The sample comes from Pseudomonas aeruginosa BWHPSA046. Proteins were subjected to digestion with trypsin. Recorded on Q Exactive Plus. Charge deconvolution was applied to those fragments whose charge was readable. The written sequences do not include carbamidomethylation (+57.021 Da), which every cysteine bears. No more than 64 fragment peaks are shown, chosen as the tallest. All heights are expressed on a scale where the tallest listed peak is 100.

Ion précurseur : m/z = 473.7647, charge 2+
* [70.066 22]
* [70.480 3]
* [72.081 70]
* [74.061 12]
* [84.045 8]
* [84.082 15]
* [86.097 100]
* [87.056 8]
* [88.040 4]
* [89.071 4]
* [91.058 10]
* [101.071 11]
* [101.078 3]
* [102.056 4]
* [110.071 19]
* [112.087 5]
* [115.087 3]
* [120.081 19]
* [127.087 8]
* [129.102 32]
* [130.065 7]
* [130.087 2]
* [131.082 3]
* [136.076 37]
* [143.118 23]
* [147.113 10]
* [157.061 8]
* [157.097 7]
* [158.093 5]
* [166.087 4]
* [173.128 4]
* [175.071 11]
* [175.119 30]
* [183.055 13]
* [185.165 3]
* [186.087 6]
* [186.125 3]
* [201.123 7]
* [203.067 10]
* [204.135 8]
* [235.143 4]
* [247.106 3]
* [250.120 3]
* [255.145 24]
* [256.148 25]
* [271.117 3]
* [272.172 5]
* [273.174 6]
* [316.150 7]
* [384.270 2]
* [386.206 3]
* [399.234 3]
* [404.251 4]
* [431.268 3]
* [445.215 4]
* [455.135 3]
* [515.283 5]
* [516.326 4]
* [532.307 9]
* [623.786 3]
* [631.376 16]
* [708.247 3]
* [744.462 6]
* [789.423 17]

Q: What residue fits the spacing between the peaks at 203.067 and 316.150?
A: The gap is 113.083, which matches leucine or isoleucine (L/I), residue mass 113.084.

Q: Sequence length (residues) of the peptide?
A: Length: 9 residues.

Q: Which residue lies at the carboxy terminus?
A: Residue: lysine (K).

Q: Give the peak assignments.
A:
- 147.113: y1+ +K
- 204.135: y2+ +G
- 404.251: y4+ +SI
- 532.307: y5+ +Q
- 631.376: y6+ +V
- 744.462: y7+ +L
- 203.067: b2+ +SD
- 316.150: b3+ +L
- 129.102: y1-H2O+
- 130.087: y1-NH3+
- 186.125: y2-H2O+
- 515.283: y5-NH3+
- 175.071: a2+
- 386.206: internal-QSIG
- 72.081: V immonium
- 84.045: Q-NH3 immonium
- 84.082: K-NH3 immonium
- 86.097: L/I immonium
- 88.040: D immonium
- 101.071: Q immonium

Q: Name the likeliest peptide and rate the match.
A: SDLVQSIGK, 0.99

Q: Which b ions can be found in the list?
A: b2 and b3.